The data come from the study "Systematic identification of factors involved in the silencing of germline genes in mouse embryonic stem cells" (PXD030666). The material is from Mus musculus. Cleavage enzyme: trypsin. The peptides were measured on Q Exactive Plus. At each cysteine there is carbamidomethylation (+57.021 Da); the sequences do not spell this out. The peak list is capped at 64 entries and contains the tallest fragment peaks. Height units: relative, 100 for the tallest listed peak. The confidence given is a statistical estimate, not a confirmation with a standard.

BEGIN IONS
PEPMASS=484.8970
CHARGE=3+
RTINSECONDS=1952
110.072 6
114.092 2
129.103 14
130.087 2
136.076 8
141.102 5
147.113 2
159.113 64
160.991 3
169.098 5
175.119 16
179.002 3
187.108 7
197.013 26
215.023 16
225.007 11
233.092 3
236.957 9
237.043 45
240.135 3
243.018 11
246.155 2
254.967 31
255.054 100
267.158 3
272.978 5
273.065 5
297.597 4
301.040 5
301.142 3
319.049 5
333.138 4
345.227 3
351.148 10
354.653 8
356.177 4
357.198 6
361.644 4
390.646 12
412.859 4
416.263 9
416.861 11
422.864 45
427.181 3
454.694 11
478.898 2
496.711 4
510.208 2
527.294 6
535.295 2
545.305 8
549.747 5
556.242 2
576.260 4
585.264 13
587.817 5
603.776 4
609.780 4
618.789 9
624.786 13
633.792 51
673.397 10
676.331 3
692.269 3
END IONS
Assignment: SVPAASGGDKEAVAR, carrying a calcium ion in place of two protons (+37.947 Da) at an undetermined site
ID confidence: 90%
Annotated peaks:
ion	m/z
y1	175.119
y2	246.155
y3	345.227
y4	416.263
y5	545.305
y6	673.397
y11^2+	549.747
y12^2+	585.264
y13^2+	633.792
y13^3+	422.864
b2	187.108
b10^2+	454.694
y5-18	527.294
y12-18^2+	576.260
y13-18^2+	624.786
b2-18	169.098
b11-18^2+	510.208
a2	159.113
p-18^3+	478.898
internal PAA	240.135